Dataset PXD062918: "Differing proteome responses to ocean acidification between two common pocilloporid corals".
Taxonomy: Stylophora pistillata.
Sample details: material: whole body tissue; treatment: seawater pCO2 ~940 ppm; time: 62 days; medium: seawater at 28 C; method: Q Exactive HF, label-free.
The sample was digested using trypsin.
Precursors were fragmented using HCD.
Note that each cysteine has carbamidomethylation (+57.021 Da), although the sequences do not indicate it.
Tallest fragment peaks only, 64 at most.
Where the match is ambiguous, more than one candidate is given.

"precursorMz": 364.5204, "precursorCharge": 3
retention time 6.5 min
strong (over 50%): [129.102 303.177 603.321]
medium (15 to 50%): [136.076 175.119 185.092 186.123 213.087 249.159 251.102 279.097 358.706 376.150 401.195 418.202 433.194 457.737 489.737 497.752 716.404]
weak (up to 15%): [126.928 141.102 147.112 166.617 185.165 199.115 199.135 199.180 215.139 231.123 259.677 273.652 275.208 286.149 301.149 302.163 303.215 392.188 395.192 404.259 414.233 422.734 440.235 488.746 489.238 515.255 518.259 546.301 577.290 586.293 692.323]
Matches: {"PDYLGKDQR": "99%"}
Formula: C47H74N14O16 | Theoretical neutral mass: 1090.5407 Da | Precursor mass error: -1.2 ppm | Share of listed intensity explained: 68% | Cleavages seen: 8 of 8 | Neutral mass: 1090.539 Da | Order not fixed by the main ion series: none
Ions assigned: y1 = 175.119; y2 = 303.177; y3 = 418.202; y4 = 546.301; y4^2 = 273.652; y5 = 603.321; y5^2 = 302.163; y6 = 716.404; y6^2 = 358.706; y7^2 = 440.235; y8^2 = 497.752; b2 = 213.087; b3 = 376.150; b4 = 489.238; b7^2 = 395.192; y2-NH3 = 286.149; y5-NH3 = 586.293; y8-H2O^2 = 488.746; a2 = 185.092; int. GK = 186.123; int. DY-CO = 251.102; int. DY = 279.097; int. GKD = 301.149; int. LGKD = 414.233; Imm-Y = 136.076